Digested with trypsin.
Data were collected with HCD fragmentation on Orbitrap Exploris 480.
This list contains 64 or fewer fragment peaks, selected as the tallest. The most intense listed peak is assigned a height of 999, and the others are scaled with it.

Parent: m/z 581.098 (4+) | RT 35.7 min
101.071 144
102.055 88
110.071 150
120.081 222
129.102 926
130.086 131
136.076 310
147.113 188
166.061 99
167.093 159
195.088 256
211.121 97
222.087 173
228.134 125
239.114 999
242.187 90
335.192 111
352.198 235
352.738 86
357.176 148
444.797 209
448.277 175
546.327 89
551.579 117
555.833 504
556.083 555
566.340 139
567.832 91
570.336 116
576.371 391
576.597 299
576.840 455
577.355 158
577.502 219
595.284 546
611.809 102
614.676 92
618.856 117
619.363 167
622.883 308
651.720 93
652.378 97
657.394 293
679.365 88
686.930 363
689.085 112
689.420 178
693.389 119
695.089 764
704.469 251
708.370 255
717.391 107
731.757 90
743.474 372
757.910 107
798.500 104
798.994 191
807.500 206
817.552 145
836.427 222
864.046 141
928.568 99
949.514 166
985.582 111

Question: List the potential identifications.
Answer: THLNELQLKINEALKKLSTK, probability 99%

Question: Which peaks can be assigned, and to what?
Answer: imm Q 101.071, imm E 102.055, imm H 110.071, y1-H2O 129.102, y1-NH3 130.086, y1 147.113, a2 211.121, int(LN) 228.134, b2 239.114, int(LK) 242.187, y3 335.192, b3 352.198, y6²⁺ 352.738, int(LNE) 357.176, y8²⁺ 444.797, y4 448.277, y19⁴⁺ 555.833, y19⁴⁺ M+1 556.083, y10²⁺ 566.340, y5 576.371, prec-H2O⁴⁺ 576.597, prec-NH3⁴⁺ 576.840, b5 595.284, y11²⁺ 622.883, y17³⁺ 657.394, y12²⁺ 686.930, y18³⁺ 695.089, y6 704.469, b6 708.370, b12²⁺ 717.391, y13²⁺ 743.474, y14-H2O²⁺ 798.500, y14-NH3²⁺ 798.994, y14²⁺ 807.500, y7 817.552, b7 836.427, y15²⁺ 864.046, y16²⁺ 928.568, b8 949.514, y17²⁺ 985.582